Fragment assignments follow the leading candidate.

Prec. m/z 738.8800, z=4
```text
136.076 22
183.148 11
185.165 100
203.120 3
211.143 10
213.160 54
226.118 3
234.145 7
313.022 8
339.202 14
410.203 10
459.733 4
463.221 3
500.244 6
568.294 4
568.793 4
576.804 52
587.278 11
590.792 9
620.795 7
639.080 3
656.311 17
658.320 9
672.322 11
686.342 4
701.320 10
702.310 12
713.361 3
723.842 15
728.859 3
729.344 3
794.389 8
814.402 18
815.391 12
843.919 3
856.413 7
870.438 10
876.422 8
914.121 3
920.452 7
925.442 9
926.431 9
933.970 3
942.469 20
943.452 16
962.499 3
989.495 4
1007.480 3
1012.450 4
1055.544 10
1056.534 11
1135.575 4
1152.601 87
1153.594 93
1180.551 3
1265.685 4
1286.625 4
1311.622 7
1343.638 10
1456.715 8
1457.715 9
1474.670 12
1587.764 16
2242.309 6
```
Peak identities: 136.076 = imm. Y | 183.148 = int(IP-CO) | 185.165 = a2+ | 211.143 = int(IP) | 213.160 = b2+ | 226.118 = int(PQ) | 234.145 = y2+ | 339.202 = int(PLQ) | 463.221 = y8-NH3++ | 500.244 = y4+ | 568.294 = y10-NH3++ | 568.793 = y10-NH3++ M+1 | 576.804 = y10++ | 587.278 = y5+ | 701.320 = y6+ | 794.389 = b8-NH3+ | 814.402 = y7+ | 843.919 = b15++ | 925.442 = y8-NH3+ | 942.469 = y8+ | 1055.544 = y9+ | 1135.575 = y10-NH3+ | 1152.601 = y10+ | 1265.685 = y11+
Peptide candidates:
1. LVMGGPQQLYHLDAYIPLQINSHESK via the M+1 peak (prob. 50%)
2. LVMGGPQQ(deam)LYHLDAYIPLQINSHESK (prob. 20%)
3. LVMGGPQ(deam)QLYHLDAYIPLQINSHESK (prob. 15%)
Protein match: PIH1 domain-containing protein 1 (PIH1D1, Q9NWS0); Taxon: Homo sapiens; Neutral mass: 2951.491 Da (M+1 peak)

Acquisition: Species of origin: Homo sapiens. Protein cleavage by trypsin. Dissociation method: HCD.